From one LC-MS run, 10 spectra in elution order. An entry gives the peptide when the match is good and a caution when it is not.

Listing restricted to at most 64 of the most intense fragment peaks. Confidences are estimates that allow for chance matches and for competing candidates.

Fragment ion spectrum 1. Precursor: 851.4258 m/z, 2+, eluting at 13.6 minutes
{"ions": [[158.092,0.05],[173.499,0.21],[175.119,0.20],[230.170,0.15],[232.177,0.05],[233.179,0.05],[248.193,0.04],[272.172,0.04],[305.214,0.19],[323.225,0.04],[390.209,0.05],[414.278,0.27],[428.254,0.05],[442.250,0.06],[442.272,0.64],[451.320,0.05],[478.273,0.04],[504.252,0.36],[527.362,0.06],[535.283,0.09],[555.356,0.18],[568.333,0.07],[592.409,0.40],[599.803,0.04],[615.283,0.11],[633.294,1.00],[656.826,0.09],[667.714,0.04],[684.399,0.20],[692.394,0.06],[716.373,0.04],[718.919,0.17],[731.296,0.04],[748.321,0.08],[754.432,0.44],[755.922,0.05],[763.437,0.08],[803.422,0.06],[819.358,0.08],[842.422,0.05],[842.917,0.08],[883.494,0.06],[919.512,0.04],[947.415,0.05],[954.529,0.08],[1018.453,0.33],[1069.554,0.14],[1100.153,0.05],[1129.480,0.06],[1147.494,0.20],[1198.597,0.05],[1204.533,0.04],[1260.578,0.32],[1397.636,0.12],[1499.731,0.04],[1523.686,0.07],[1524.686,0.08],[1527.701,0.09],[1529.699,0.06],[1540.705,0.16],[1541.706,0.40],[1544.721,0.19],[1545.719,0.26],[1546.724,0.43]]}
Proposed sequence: [+304.2071]-HLEAQADEGGAGSR
Conf.: firm, 99%
Lower-ranked matches: n/a
Modifications: a TMTpro tag on the N-terminus; Bonds covered: 10 of 13; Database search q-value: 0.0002; Residues the ladder does not order: A11-S13
Matched peaks:
m/z 175.119: y1
m/z 390.209: y4
m/z 504.252: y6
m/z 633.294: y7
m/z 748.321: y8
m/z 819.358: y9
m/z 947.415: y10
m/z 1018.453: y11
m/z 1147.494: y12
m/z 1260.578: y13
m/z 442.272: b1
m/z 555.356: b2
m/z 684.399: b3
m/z 883.494: b5
m/z 954.529: b6
m/z 1069.554: b7
m/z 535.283: b7^2
m/z 1198.597: b8
m/z 599.803: b8^2
m/z 656.826: b10^2
m/z 158.092: y1-17
m/z 615.283: y7-18
m/z 731.296: y8-17
m/z 1129.480: y12-18
m/z 414.278: a1
m/z 527.362: a2
m/z 842.422: parent-18^2
m/z 842.917: parent-17^2
m/z 305.214: cleaved tag

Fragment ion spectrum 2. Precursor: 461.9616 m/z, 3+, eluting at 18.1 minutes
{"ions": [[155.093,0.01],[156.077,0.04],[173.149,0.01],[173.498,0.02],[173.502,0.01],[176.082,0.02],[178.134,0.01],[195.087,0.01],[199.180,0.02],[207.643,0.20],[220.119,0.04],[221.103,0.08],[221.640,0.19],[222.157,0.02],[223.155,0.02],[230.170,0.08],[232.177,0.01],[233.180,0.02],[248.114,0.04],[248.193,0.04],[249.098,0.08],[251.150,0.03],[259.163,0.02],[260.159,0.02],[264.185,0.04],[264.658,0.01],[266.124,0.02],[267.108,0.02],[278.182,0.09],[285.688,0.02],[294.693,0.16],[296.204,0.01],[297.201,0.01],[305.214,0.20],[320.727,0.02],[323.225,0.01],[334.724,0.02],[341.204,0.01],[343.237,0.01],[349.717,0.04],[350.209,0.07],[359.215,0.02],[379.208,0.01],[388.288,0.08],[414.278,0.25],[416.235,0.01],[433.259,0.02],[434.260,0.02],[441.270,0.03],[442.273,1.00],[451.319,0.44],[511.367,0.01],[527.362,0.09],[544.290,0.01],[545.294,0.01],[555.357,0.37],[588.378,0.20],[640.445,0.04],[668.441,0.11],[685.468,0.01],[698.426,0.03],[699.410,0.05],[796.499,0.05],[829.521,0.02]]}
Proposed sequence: not identified

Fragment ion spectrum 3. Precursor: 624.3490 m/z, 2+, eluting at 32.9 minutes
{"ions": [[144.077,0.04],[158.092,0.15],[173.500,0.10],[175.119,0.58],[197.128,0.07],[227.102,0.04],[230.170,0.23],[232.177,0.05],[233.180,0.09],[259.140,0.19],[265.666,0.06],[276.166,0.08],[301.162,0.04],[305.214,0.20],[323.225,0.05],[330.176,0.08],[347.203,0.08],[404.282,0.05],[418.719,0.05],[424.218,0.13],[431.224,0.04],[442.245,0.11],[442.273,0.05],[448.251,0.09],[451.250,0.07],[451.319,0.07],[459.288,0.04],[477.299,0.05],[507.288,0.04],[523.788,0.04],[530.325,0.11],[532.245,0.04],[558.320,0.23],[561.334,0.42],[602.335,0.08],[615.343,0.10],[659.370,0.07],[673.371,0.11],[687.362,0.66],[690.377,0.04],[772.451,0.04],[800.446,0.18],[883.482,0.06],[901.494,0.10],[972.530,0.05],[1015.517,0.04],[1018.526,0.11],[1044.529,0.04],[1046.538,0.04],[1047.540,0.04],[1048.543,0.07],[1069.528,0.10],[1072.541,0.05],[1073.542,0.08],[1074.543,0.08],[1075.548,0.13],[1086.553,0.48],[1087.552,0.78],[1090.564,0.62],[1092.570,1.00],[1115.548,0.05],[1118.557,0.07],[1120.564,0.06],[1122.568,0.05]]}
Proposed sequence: [+304.2071]-MGHGLTATR
Conf.: tentative, 40%
Lower-ranked matches: n/a
Matched peaks:
m/z 175.119: y1
m/z 276.166: y2
m/z 347.203: y3
m/z 448.251: y4
m/z 561.334: y5
m/z 687.362: b4
m/z 800.446: b5
m/z 901.494: b6
m/z 451.250: b6^2
m/z 972.530: b7
m/z 158.092: y1-17
m/z 259.140: y2-17
m/z 330.176: y3-17
m/z 431.224: y4-17
m/z 883.482: b6-18
m/z 442.245: b6-18^2
m/z 602.335: a3
m/z 772.451: a5
m/z 615.343: parent-18^2
m/z 305.214: cleaved tag

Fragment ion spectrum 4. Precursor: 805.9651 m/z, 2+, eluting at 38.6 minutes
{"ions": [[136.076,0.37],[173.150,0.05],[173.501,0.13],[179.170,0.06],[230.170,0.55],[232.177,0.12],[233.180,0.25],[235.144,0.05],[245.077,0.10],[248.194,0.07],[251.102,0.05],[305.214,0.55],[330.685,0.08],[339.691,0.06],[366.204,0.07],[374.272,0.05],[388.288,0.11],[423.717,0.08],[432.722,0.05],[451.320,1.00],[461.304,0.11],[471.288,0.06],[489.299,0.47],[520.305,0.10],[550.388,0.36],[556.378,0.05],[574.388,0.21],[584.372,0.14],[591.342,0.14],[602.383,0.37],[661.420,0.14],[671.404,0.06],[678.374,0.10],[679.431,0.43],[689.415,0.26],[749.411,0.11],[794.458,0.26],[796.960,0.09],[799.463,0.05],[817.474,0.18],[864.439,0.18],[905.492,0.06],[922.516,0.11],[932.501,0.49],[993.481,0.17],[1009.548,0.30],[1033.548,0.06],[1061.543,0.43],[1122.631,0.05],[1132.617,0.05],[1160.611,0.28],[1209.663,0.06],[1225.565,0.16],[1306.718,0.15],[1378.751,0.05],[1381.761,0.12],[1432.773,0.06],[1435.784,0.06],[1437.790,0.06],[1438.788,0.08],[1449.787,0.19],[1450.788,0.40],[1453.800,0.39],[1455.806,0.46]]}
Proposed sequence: [+304.2071]-PSLSQDEVK[+304.2071]
Conf.: good, 90%
Lower-ranked matches: n/a
Modifications: a TMTpro tag on the N-terminus and a TMTpro tag on K9; Bonds covered: 8 of 8; Residues the ladder does not order: none
Matched peaks:
m/z 451.320: y1
m/z 550.388: y2
m/z 679.431: y3
m/z 794.458: y4
m/z 922.516: y5
m/z 1009.548: y6
m/z 1122.631: y7
m/z 1209.663: y8
m/z 489.299: b2
m/z 602.383: b3
m/z 689.415: b4
m/z 817.474: b5
m/z 932.501: b6
m/z 1061.543: b7
m/z 1160.611: b8
m/z 661.420: y3-18
m/z 905.492: y5-17
m/z 471.288: b2-18
m/z 584.372: b3-18
m/z 671.404: b4-18
m/z 799.463: b5-18
m/z 374.272: a1
m/z 461.304: a2
m/z 574.388: a3
m/z 1033.548: a7
m/z 1132.617: a8
m/z 796.960: parent-18^2
m/z 245.077: int DE
m/z 305.214: cleaved tag

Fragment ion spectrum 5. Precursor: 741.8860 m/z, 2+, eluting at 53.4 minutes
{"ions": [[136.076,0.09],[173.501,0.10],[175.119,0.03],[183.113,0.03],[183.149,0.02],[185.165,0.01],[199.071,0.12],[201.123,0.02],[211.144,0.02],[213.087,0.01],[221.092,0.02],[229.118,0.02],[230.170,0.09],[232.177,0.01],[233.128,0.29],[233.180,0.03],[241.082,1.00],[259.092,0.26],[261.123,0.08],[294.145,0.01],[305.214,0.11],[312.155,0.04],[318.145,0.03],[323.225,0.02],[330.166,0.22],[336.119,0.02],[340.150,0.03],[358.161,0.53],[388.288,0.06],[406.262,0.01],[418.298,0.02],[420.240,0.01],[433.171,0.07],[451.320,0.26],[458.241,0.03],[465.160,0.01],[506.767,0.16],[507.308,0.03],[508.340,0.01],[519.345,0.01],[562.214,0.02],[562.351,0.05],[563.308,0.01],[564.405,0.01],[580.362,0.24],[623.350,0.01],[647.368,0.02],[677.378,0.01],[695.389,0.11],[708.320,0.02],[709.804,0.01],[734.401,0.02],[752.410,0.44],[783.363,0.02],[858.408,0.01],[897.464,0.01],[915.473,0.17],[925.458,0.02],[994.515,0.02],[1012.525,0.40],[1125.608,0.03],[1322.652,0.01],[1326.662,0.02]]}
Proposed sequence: [+42.0106]-SEVLPYGDEK[+304.2071]
Conf.: firm, 99%
Lower-ranked matches: n/a
Modifications: acetylation on the N-terminus and a TMTpro tag on K10; Bonds covered: 8 of 9; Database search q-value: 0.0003; Residues the ladder does not order: S1-E2
Matched peaks:
m/z 451.320: y1
m/z 580.362: y2
m/z 695.389: y3
m/z 752.410: y4
m/z 915.473: y5
m/z 458.241: y5^2
m/z 1012.525: y6
m/z 506.767: y6^2
m/z 1125.608: y7
m/z 563.308: y7^2
m/z 259.092: b2
m/z 358.161: b3
m/z 562.351: y2-18
m/z 677.378: y3-18
m/z 734.401: y4-18
m/z 897.464: y5-18
m/z 994.515: y6-18
m/z 241.082: b2-18
m/z 340.150: b3-18
m/z 330.166: a3
m/z 183.149: int LP-28
m/z 201.123: int EV-28
m/z 211.144: int LP
m/z 221.092: int YG
m/z 229.118: int EV
m/z 233.128: int PY-28
m/z 261.123: int PY
m/z 318.145: int PYG
m/z 336.119: int YGD
m/z 433.171: int PYGD
m/z 465.160: int YGDE
m/z 562.214: int PYGDE
m/z 136.076: immonium Y
m/z 305.214: cleaved tag

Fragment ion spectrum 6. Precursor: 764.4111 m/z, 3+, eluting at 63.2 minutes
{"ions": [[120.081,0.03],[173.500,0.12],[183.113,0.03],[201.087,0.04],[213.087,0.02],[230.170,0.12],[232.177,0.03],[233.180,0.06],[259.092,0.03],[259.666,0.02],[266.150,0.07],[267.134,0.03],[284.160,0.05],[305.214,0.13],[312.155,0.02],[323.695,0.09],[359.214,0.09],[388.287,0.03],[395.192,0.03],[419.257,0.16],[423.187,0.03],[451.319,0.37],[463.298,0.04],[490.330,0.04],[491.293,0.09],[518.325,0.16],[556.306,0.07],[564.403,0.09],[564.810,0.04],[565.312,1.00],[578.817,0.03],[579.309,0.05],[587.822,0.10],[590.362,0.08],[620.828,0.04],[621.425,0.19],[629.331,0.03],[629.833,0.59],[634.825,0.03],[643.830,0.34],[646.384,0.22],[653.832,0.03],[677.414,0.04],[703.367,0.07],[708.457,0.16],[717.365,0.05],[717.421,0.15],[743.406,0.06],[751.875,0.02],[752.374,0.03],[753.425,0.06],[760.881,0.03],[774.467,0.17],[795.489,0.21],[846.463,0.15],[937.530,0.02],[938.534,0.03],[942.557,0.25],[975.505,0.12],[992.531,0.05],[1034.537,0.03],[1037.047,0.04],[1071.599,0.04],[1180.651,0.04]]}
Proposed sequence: [+304.2071]-NVAC[+57.0215]SYLDINESGLK[+304.2071]
Conf.: fair, 80%
Lower-ranked matches: n/a
Matched peaks:
m/z 451.319: y1
m/z 564.403: y2
m/z 621.425: y3
m/z 708.457: y4
m/z 419.257: b1
m/z 518.325: b2
m/z 490.330: a2
m/z 305.214: cleaved tag

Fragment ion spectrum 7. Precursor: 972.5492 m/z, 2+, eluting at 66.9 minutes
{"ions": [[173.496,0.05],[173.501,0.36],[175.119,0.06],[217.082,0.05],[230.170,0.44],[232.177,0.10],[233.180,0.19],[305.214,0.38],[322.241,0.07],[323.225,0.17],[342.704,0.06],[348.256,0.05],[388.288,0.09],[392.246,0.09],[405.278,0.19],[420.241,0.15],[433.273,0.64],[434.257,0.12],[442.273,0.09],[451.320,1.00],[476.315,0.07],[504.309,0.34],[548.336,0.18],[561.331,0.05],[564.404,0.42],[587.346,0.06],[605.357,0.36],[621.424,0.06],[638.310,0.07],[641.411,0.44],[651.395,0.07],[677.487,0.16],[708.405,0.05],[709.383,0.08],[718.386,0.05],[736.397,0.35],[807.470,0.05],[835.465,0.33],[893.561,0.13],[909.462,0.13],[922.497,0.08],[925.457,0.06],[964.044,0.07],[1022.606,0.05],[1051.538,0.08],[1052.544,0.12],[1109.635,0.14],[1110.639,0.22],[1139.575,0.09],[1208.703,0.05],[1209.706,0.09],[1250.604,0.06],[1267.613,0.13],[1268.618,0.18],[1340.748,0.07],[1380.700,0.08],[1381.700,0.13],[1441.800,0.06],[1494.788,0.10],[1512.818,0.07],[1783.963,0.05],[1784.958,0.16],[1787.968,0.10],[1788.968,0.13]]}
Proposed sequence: [+304.2071]-QATMVSESEILK[+304.2071]
Conf.: firm, 99%
Lower-ranked matches: n/a
Modifications: a TMTpro tag on the N-terminus and a TMTpro tag on K12; Bonds covered: 10 of 11; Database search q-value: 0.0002; Residues the ladder does not order: S8-E9
Matched peaks:
m/z 451.320: y1
m/z 564.404: y2
m/z 677.487: y3
m/z 893.561: y5
m/z 1022.606: y6
m/z 1109.635: y7
m/z 1208.703: y8
m/z 433.273: b1
m/z 504.309: b2
m/z 605.357: b3
m/z 736.397: b4
m/z 835.465: b5
m/z 922.497: b6
m/z 1051.538: b7
m/z 1267.613: b9
m/z 1380.700: b10
m/z 587.346: b3-18
m/z 718.386: b4-18
m/z 405.278: a1
m/z 476.315: a2
m/z 708.405: a4
m/z 807.470: a5
m/z 964.044: parent-17^2
m/z 217.082: int SE
m/z 305.214: cleaved tag
m/z 1268.618: b9 iso1
m/z 1381.700: b10 iso1

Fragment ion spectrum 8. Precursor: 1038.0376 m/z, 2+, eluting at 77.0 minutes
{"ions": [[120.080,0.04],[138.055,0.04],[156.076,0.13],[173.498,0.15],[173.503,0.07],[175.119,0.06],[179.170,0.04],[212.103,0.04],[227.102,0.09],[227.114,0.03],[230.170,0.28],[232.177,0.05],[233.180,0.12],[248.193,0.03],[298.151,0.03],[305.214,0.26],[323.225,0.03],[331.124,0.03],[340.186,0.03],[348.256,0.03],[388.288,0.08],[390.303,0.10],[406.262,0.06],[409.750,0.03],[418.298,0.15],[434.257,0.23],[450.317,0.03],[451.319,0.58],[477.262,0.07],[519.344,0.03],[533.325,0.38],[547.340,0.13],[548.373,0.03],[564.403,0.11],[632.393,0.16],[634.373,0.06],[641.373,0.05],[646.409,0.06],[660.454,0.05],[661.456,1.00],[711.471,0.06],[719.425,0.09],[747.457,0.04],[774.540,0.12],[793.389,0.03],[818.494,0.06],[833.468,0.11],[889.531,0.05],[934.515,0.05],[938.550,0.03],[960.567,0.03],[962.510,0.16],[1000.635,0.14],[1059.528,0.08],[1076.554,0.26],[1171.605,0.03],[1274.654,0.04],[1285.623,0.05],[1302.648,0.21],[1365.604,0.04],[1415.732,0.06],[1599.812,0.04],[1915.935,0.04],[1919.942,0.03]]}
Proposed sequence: [+304.2071]-ELVEDEDDDFLK[+304.2071]
Conf.: fair, 70%
Lower-ranked matches: n/a
Matched peaks:
m/z 451.319: y1
m/z 564.403: y2
m/z 711.471: y3
m/z 434.257: b1
m/z 547.340: b2
m/z 646.409: b3
m/z 406.262: a1
m/z 519.344: a2
m/z 120.080: immonium F
m/z 305.214: cleaved tag

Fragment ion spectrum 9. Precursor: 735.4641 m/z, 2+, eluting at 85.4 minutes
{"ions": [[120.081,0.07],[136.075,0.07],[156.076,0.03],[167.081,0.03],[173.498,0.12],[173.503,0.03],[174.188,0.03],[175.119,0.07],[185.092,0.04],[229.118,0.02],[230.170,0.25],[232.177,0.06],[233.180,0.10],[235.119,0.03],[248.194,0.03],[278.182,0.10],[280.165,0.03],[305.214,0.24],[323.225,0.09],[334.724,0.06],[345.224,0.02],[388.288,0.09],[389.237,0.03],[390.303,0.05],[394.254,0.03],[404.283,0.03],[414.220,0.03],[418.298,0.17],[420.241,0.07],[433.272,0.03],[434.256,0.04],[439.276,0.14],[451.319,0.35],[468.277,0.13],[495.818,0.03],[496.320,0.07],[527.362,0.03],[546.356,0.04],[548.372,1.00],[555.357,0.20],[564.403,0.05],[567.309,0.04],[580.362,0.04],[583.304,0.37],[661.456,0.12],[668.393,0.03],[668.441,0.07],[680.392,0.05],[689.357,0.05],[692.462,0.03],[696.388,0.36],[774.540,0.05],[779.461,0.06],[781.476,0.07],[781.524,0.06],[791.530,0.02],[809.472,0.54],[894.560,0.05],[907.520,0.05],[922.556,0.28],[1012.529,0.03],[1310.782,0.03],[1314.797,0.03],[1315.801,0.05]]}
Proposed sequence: [+304.2071]-YDLLIPK[+304.2071]
Conf.: good, 85%
Lower-ranked matches: n/a
Modifications: a TMTpro tag on the N-terminus and a TMTpro tag on K7; Bonds covered: 6 of 6; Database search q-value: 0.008; Residues the ladder does not order: none
Matched peaks:
m/z 451.319: y1
m/z 548.372: y2
m/z 661.456: y3
m/z 774.540: y4
m/z 468.277: b1
m/z 583.304: b2
m/z 696.388: b3
m/z 809.472: b4
m/z 922.556: b5
m/z 668.393: a3
m/z 781.476: a4
m/z 894.560: a5
m/z 229.118: int DL
m/z 136.075: immonium Y
m/z 305.214: cleaved tag

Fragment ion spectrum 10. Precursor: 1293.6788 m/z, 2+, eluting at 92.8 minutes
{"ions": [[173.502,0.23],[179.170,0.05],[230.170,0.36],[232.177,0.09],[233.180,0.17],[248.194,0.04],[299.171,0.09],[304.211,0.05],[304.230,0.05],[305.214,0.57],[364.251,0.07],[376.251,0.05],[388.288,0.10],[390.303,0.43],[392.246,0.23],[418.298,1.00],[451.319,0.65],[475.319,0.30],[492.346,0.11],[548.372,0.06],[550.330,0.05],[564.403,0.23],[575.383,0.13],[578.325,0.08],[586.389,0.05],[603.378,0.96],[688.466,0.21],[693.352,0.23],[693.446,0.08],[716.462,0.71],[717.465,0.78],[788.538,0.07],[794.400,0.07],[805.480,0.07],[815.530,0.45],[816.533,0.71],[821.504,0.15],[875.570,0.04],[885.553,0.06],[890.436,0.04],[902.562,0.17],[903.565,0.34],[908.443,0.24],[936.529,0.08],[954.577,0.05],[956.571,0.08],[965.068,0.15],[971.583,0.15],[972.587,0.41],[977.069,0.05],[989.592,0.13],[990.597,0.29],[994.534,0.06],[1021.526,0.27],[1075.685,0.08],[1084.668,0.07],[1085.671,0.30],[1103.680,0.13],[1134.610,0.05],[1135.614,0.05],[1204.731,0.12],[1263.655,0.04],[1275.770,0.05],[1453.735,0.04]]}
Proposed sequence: [+304.2071]-SWDTNLIEC[+57.0215]NLDQELK[+304.2071]
Conf.: good, 90%
Lower-ranked matches: n/a
Modifications: a TMTpro tag on the N-terminus, carbamidomethylation on C9 and a TMTpro tag on K16; Bonds covered: 13 of 15; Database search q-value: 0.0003; Residues the ladder does not order: C9-L11
Matched peaks:
m/z 451.319: y1
m/z 564.403: y2
m/z 693.446: y3
m/z 821.504: y4
m/z 936.529: y5
m/z 392.246: b1
m/z 578.325: b2
m/z 693.352: b3
m/z 794.400: b4
m/z 908.443: b5
m/z 1021.526: b6
m/z 1134.610: b7
m/z 1263.655: b8
m/z 890.436: b5-18
m/z 364.251: a1
m/z 550.330: a2
m/z 305.214: cleaved tag
m/z 1135.614: b7 iso1

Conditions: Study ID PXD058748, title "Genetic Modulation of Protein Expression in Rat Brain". The sample derives from Rattus norvegicus. The sample: material: whole brain. Proteolysis was carried out with trypsin. Which instrument and fragmentation? Orbitrap Fusion and HCD.